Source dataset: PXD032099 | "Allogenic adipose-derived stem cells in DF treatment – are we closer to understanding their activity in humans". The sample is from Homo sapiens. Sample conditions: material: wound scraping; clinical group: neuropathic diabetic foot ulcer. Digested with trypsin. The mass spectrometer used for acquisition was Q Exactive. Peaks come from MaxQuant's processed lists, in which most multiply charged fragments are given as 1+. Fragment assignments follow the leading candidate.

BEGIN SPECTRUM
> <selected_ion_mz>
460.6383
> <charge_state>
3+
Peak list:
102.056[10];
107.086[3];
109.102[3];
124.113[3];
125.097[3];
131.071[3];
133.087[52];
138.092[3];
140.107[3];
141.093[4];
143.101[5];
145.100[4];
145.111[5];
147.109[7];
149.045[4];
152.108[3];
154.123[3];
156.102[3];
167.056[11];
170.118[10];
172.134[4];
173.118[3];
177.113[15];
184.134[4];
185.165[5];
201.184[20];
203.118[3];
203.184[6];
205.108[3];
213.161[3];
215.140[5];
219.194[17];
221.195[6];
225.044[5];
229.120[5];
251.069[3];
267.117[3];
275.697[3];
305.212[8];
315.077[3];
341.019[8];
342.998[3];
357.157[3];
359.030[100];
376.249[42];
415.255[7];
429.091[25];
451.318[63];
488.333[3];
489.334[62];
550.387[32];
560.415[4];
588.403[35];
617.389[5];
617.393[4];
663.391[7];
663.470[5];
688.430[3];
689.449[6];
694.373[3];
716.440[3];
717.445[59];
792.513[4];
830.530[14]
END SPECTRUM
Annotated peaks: 102.056 (imm(E)) | 185.165 (internal LV-CO) | 213.161 (internal LV) | 229.120 (internal VE) | 275.697 (y2++) | 305.212 (tag ion) | 376.249 (b1) | 451.318 (y1) | 489.334 (b2) | 550.387 (y2) | 588.403 (b3) | 663.470 (y3) | 689.449 (a4) | 717.445 (b4) | 792.513 (y4) | 830.530 (b5)
Candidate peptides: {"[iTRAQ8plex]-ALVELVK[iTRAQ8plex]": "99%"}
Modifications: an iTRAQ 8-plex tag on the N-terminus and an iTRAQ 8-plex tag on K7
Precursor mass error: -5.7 ppm
Explained intensity: 47%
Protein match: Albumin (ALB, P02768)
Location: 552-558
Observed mass: 1378.893 Da
Residues whose order the peaks leave open: none